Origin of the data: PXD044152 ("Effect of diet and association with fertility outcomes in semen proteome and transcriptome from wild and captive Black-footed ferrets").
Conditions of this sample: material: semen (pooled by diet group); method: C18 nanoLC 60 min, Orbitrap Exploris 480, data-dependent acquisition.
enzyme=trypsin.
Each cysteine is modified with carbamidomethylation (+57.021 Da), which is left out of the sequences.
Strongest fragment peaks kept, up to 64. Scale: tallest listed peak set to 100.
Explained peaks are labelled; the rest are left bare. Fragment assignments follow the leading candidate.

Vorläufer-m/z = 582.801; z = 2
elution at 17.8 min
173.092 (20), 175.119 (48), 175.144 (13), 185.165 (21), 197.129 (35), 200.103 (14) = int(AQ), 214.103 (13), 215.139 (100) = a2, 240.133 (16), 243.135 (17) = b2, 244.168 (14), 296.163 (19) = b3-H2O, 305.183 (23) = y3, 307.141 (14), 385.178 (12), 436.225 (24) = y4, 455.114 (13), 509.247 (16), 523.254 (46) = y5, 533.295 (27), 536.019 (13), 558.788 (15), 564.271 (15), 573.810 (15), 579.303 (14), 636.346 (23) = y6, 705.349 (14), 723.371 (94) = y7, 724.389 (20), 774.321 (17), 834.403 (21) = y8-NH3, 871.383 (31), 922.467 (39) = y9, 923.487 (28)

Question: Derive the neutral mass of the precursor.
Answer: A neutral mass of 1163.587 Da follows from (m/z − 1.00728) × 2.

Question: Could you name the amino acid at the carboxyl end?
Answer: K, lysine.

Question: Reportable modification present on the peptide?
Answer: No.

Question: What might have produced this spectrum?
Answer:
  ELAQSLSMGTK: 99%

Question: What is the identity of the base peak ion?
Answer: At m/z 215.139 the ion is a2, which denotes the first 2 residues (EL), charge 1+, minus CO.

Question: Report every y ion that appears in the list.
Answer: y3, y4, y5, y6, y7 and y9.

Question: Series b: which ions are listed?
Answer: b2.